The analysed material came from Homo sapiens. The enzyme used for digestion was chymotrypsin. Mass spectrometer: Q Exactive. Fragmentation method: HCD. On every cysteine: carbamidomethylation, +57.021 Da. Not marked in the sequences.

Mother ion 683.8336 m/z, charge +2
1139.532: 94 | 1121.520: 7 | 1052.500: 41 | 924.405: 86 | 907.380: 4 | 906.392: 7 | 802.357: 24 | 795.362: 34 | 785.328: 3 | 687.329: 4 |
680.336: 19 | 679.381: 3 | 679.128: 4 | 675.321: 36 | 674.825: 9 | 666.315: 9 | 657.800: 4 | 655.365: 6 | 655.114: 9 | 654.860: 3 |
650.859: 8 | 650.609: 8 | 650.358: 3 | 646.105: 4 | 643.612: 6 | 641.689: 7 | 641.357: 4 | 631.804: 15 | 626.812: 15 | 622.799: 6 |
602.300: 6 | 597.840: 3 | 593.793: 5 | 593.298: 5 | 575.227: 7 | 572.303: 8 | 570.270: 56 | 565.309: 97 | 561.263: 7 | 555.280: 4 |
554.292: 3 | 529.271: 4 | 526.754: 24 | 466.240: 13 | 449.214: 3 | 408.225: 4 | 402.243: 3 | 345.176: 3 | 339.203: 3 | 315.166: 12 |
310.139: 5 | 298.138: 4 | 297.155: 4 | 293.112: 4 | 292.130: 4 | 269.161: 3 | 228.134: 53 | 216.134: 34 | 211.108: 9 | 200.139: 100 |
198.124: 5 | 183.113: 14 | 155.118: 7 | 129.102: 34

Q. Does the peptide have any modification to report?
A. None.

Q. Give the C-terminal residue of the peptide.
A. That is tyrosine (Y).

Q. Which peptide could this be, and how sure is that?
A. NLSKEDDVRQY, very high, 99%

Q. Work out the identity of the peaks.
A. 198.124 [internal SK-H2O], 200.139 [a2+], 211.108 [b2-NH3+], 216.134 [internal SK], 228.134 [b2+], 292.130 [y2-H2O+], 293.112 [y2-NH3+], 297.155 [b3-H2O+], 298.138 [b3-NH3+], 310.139 [y2+], 315.166 [b3+], 345.176 [internal SKE], 449.214 [y3-NH3+], 466.240 [y3+], 526.754 [y8++], 529.271 [b9++], 554.292 [b5-H2O+], 555.280 [b5-NH3+], 561.263 [y9-H2O++], 565.309 [y4+], 570.270 [y9++], 572.303 [b5+], 593.298 [b10++], 626.812 [y10++], 674.825 [parent-H2O++], 675.321 [parent-NH3++], 680.336 [y5+], 687.329 [b6+], 785.328 [b7-NH3+], 795.362 [y6+], 802.357 [b7+], 906.392 [y7-H2O+], 907.380 [y7-NH3+], 924.405 [y7+], 1052.500 [y8+], 1121.520 [y9-H2O+], 1139.532 [y9+]

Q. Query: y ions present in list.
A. y2, y3, y4, y5, y6, y7, y8, y9 and y10.

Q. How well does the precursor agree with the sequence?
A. Error +0.1 ppm vs. calculated m/z 683.8335.

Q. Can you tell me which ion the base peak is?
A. The identity of the m/z 200.139 peak is a2+: the first 2 residues (NL), charge 1+, minus CO.